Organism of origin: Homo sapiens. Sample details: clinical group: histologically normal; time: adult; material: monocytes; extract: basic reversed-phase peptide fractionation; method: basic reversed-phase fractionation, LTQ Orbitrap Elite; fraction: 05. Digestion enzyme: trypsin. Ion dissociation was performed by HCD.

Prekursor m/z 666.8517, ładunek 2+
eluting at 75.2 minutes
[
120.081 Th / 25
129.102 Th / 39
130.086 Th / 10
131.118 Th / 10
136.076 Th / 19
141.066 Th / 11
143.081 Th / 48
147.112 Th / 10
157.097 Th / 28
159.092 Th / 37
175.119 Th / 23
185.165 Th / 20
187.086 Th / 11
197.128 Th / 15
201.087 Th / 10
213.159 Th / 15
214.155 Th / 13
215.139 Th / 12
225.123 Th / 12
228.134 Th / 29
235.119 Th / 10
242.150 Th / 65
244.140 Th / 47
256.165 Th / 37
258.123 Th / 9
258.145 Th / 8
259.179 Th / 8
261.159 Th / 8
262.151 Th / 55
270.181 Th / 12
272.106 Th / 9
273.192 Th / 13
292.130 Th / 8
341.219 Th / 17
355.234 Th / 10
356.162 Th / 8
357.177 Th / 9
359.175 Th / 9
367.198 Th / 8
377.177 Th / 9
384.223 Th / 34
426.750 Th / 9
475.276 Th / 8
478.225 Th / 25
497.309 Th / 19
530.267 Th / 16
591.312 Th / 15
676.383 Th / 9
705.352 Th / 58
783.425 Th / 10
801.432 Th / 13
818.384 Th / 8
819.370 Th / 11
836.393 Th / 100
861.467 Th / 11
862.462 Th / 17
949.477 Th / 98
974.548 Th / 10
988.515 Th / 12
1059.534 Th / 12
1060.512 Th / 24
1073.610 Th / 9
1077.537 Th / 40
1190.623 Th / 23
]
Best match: [Carbamyl]-VLQLMNLTDSR [very high]
Elemental formula: C55H97N17O19S
Cleavages seen: 10 of 10
Source protein: Exportin-7 (XPO7, Q9UIA9)
Protein positions: 527-537
Organism: Homo sapiens
Annotation: {"b1": 143.081, "y1": 175.119, "internal LT-H2O": 197.128, "internal LQ-CO": 214.155, "internal LT": 215.139, "internal NL": 228.134, "internal LQ": 242.150, "y2-H2O": 244.140, "b2": 256.165, "y2": 262.151, "internal LQL": 355.234, "internal LMN": 359.175, "b3-NH3": 367.198, "y3": 377.177, "b3": 384.223, "y4": 478.225, "b4": 497.309, "y9-H2O^2+": 530.267, "y5": 591.312, "y6": 705.352, "y7-H2O": 818.384, "y7-NH3": 819.370, "y7": 836.393, "y8": 949.477, "y9-H2O": 1059.534, "y9-NH3": 1060.512, "y9": 1077.537, "y10": 1190.623}